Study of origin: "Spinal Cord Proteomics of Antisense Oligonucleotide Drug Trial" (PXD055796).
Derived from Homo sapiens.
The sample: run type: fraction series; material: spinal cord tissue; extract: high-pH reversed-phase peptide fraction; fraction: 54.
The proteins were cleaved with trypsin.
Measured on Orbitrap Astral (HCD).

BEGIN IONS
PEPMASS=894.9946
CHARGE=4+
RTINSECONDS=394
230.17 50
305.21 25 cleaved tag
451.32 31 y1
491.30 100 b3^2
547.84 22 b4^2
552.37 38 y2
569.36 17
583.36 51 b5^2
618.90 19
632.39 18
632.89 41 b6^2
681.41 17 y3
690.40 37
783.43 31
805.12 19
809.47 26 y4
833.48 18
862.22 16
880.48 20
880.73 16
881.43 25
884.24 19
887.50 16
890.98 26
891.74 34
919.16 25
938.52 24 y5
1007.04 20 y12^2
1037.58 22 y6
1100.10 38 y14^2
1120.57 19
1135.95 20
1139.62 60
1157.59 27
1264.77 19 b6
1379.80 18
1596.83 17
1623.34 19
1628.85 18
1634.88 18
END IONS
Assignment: (+304.21)-K(+304.21)EDIAVNGEVEGK(+304.21)EEVEQETK(+304.21)
Posterior probability: 0.99
Elemental formula: C130[13C]28H262N30[15N]8O53
Monoisotopic mass: 3575.9677 Da
Precursor mass error: -5.1 ppm
Intensity explained: 43%
Cleavages seen: 12 of 20
Precursor neutral mass: 3575.949 Da
Order not fixed by the main ion series: K1-D3, G8-E9, V10-E15